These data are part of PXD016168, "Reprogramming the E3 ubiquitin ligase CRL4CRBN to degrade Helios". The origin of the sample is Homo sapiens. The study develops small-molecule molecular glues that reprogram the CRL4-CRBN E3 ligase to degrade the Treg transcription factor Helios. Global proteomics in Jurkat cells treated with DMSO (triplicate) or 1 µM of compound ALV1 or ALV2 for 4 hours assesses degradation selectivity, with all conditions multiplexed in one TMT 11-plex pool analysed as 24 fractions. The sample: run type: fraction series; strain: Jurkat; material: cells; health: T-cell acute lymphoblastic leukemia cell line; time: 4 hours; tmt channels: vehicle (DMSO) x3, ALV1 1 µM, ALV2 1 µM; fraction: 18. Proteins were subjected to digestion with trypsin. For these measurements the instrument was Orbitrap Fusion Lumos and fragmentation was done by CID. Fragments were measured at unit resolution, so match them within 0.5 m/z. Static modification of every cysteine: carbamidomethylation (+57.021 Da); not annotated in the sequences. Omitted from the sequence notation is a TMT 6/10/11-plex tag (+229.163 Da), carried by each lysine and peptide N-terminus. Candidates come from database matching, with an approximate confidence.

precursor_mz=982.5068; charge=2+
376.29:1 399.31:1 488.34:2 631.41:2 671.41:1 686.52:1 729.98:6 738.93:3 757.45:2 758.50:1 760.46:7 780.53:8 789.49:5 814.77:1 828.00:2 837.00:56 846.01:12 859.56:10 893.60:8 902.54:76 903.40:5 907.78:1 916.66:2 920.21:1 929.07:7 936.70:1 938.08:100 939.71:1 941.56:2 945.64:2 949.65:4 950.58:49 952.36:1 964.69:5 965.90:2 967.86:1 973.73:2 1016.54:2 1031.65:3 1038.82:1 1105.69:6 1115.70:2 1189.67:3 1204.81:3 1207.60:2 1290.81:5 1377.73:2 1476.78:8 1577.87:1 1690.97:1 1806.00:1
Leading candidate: SQDAEVGDGTTSVTLLAA
Assignment confidence: highly likely, 90%
Could also be: -
PTMs: only the fixed ones
Formula: C79[13C]4H139N20[15N]O33
Precursor error: +2.1 ppm
Cleavages seen: 11 of 17
Specificity: one end was not made by the enzyme
Order not fixed by the main ion series: S1-A4, G9-T10, L16-A18
Annotation:
376.29 1 unassigned
399.31 1 unassigned
488.34 2 y5
631.41 2 b4
671.41 1 unassigned
686.52 1 unassigned
729.98 6 unassigned
738.93 3 unassigned
757.45 2 y8-H2O
758.50 1 y8-H2O 13C
760.46 7 b5
780.53 8 unassigned
789.49 5 unassigned
814.77 1 unassigned
828.00 2 unassigned
837.00 56 unassigned
846.01 12 unassigned
859.56 10 b6
893.60 8 unassigned
902.54 76 unassigned
903.40 5 unassigned
907.78 1 unassigned
916.66 2 b7
920.21 1 unassigned
929.07 7 unassigned
936.70 1 unassigned
938.08 100 unassigned
939.71 1 unassigned
941.56 2 unassigned
945.64 2 unassigned
949.65 4 unassigned
950.58 49 unassigned
952.36 1 unassigned
964.69 5 unassigned
965.90 2 unassigned
967.86 1 unassigned
973.73 2 p-H2O++
1016.54 2 unassigned
1031.65 3 b8
1038.82 1 unassigned
1105.69 6 y12
1115.70 2 unassigned
1189.67 3 b10
1204.81 3 y13
1207.60 2 unassigned
1290.81 5 b11
1377.73 2 b12
1476.78 8 b13
1577.87 1 b14
1690.97 1 b15
1806.00 1 unassigned